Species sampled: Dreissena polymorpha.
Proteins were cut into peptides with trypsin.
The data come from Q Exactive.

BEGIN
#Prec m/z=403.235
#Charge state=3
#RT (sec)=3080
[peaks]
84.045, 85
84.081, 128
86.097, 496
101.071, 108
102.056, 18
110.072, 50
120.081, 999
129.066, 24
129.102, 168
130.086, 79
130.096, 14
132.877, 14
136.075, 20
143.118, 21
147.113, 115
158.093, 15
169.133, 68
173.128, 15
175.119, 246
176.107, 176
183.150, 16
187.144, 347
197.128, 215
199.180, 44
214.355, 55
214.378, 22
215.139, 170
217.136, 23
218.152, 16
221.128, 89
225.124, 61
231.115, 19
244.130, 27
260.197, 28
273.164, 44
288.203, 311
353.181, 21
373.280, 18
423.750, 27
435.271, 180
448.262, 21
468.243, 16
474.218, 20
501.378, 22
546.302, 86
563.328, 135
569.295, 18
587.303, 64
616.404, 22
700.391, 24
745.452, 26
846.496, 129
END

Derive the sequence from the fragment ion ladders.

Precursor neutral mass is 1206.683 Da (m/z 403.235, charge state 3+).

Series: y; read from: C-terminus; start: water plus a proton (19.018):
y1 147.113: +128.095 = K
y2 260.197: +113.084 = L/I
y3 373.280: +113.083 = L/I
y4 501.378: +128.098 = K
y5 616.404: +115.026 = D
y6 745.452: +129.048 = E
y7 846.496: +101.044 = T
Remaining mass between the last y ion and MH+: 361.19 = an open gap

Result: (361.19 Da)TEDKLLK, incomplete where a mass is shown. Each L may be isoleucine.

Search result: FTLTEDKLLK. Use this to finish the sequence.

The gap of 361.19 is FTL, calculated 361.200.
The whole peptide comes to 1206.686 Da, against 1206.683 measured.

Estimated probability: 99%
Labelled peaks:
84.05,E-H2O immonium
84.08,K-NH3 immonium
86.10,L/I immonium
102.06,E immonium
120.08,F immonium
129.10,y(1)-H2O
130.09,y(1)-NH3
147.11,y(1)
187.14,y(3)++
197.13,int. TL-H2O
215.14,int. TL
221.13,a(2)
231.12,b(2)-H2O
244.13,int. DK
260.20,y(2)
373.28,y(3)
423.75,y(7)++
474.22,int. TEDK
501.38,y(4)
616.40,y(5)
745.45,y(6)
846.50,y(7)